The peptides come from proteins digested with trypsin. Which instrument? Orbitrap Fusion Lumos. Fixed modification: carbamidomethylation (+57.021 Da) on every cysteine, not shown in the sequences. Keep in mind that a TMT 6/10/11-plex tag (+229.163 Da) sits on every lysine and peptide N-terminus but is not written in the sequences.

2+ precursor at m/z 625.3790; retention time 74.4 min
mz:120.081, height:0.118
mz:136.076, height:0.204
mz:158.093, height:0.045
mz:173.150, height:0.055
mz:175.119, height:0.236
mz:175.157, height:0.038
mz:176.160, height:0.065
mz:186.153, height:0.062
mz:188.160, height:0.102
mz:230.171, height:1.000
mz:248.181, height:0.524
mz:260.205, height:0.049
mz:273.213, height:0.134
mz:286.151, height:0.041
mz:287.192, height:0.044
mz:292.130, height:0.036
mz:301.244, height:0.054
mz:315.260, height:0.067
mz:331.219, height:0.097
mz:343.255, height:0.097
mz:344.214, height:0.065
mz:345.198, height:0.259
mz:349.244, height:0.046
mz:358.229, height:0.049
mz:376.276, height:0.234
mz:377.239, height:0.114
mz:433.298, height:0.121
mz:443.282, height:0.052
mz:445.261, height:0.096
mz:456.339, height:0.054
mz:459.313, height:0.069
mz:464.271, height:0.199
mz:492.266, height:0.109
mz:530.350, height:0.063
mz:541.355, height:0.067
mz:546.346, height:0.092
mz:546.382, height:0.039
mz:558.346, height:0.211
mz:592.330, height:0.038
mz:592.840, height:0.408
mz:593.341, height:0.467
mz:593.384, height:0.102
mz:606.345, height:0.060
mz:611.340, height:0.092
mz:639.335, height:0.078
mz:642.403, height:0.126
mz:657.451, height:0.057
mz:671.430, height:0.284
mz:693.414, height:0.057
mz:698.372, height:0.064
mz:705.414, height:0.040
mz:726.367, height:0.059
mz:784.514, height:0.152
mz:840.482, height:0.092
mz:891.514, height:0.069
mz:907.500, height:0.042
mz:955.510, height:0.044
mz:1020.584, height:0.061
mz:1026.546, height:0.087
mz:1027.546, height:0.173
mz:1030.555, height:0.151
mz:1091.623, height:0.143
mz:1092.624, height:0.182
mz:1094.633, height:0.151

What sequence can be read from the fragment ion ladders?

The precursor at m/z 625.3790 with charge 2+ has a neutral mass of 1248.743 Da.

b ladder, read from the N-terminal end, beginning with a proton (1.007):
b1 287.192: +286.185 = G with the terminal +229.16
b2 358.229: +71.037 = A
b3 445.261: +87.032 = S
b4 558.346: +113.085 = L/I
b5 671.430: +113.084 = L/I
b6 784.514: +113.084 = L/I
Spacing between the final b ion and MH+ minus water: 447.23 = an open gap

These singly charged ions give only part of the sequence: GASLLL<gap 447.23>. Leu and Ile weigh the same, so both are written L.

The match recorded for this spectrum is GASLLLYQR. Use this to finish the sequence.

Gap 447.23 -> YQR (447.223)
Peptide mass: 1248.739 Da (calculated).

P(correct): 0.99
Annotated peaks:
m/z 175.119: y(1)
m/z 287.192: b(1)
m/z 358.229: b(2)
m/z 445.261: b(3)
m/z 558.346: b(4)
m/z 671.430: b(5)
m/z 784.514: b(6)
m/z 158.093: y(1)-17
m/z 286.151: y(2)-17
m/z 530.350: a(4)
m/z 136.076: imm. Y
m/z 230.171: whole tag